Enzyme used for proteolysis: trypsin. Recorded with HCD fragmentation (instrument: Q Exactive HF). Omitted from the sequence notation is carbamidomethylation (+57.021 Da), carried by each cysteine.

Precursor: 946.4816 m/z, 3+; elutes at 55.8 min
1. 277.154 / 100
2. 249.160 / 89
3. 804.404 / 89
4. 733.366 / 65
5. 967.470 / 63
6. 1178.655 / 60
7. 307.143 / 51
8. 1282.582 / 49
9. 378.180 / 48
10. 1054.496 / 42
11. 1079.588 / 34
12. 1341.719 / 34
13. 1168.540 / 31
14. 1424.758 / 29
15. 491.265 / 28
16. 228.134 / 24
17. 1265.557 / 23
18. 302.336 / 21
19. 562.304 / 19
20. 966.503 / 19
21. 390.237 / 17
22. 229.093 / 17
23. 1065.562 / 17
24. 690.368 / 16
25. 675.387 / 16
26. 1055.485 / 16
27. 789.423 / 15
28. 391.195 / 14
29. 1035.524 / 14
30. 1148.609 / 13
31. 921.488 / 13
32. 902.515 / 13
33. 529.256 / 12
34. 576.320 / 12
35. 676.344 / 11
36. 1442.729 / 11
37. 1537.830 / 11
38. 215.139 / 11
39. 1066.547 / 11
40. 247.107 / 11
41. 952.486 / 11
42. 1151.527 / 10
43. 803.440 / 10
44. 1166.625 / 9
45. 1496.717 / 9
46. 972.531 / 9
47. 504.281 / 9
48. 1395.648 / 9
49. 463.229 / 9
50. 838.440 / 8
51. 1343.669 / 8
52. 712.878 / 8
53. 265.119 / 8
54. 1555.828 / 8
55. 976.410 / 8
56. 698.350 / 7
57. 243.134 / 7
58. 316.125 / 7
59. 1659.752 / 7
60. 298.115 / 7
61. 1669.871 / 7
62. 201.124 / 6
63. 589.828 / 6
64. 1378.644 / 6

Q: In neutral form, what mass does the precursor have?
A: That works out to 2836.423 Da: (m/z − 1.00728) × 3.

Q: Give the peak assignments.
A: 307.143 y2 +CK, 378.180 y3 +A, 491.265 y4 +L, 562.304 y5 +A, 676.344 y6 +N, 733.366 y7 +G, 804.404 y8 +A, 967.470 y9 +Y, 1054.496 y10 +S, 1168.540 y11 +N, 1282.582 y12 +N, 1496.717 y14 +TI, 277.154 b2 +IY, 390.237 b3 +I, 504.281 b4 +N, 966.503 b8, 1079.588 b9 +L, 1178.655 b10 +V, 589.828 b10(2+), 1341.719 b11 +Y, 1265.557 y12-17, 1378.644 y13-17, 1424.758 b12-18, 712.878 b12-18(2+), 1537.830 b13-18, 249.160 a2, 215.139 internal-TI, 228.134 internal-IN, 229.093 internal-NN, 247.107 internal-YT-18, 265.119 internal-YT, 298.115 internal-NNS-18, 316.125 internal-NNS, 391.195 internal-YIN, 463.229 internal-PVEH

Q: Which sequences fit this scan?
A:
- IYINPVEHLVYTINNSYAGNALACK (prob. 0.99)